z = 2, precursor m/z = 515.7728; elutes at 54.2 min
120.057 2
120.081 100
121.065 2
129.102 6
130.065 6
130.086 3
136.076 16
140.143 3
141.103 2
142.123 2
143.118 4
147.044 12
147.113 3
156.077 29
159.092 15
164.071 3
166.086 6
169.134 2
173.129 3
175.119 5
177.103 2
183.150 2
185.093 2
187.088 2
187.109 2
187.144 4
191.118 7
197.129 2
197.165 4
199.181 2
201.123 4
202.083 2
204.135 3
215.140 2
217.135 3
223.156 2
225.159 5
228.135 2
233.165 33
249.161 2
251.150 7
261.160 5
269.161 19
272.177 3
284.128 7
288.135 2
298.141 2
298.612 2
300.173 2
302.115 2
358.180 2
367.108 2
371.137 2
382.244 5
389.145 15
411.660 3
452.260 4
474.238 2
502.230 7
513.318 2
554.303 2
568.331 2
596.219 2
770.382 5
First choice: FLSDWILH
Confidence: 98%
Mods: none; Elemental formula: C51H71N11O12; Theoretical neutral mass: 1029.5284 Da; Error: +2.6 ppm; Matched intensity: 62%; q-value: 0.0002; Peptide ends: one end was not made by the enzyme; Residues the ladder does not order: F1-L2, S3-W5
Peak labels:
120.057 2 ?
120.081 100 immonium F
121.065 2 ?
129.102 6 ?
130.065 6 ?
130.086 3 ?
136.076 16 ?
140.143 3 ?
141.103 2 ?
142.123 2 ?
143.118 4 ?
147.044 12 ?
147.113 3 ?
156.077 29 y1
159.092 15 immonium W
164.071 3 ?
166.086 6 ?
169.134 2 ?
173.129 3 internal LS-CO
175.119 5 ?
177.103 2 ?
183.150 2 ?
185.093 2 ?
187.088 2 ?
187.109 2 ?
187.144 4 ?
191.118 7 ?
197.129 2 ?
197.165 4 ?
199.181 2 ?
201.123 4 internal LS
202.083 2 ?
204.135 3 ?
215.140 2 ?
217.135 3 ?
223.156 2 ?
225.159 5 ?
228.135 2 ?
233.165 33 a2
249.161 2 ?
251.150 7 y2-H2O
261.160 5 b2
269.161 19 y2
272.177 3 internal WI-CO
284.128 7 ?
288.135 2 ?
298.141 2 ?
298.612 2 ?
300.173 2 internal WI
302.115 2 internal DW
358.180 2 ?
367.108 2 ?
371.137 2 internal SDW-H2O
382.244 5 y3
389.145 15 internal SDW
411.660 3 ?
452.260 4 ?
474.238 2 ?
502.230 7 internal LSDW
513.318 2 ?
554.303 2 ?
568.331 2 ?
596.219 2 ?
770.382 5 y6

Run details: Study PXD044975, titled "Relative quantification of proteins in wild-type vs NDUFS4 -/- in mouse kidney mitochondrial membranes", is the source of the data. Organism(s): Mus musculus. Proteins were digested with trypsin. Fragmentation was carried out by HCD, with Q Exactive HF as the instrument.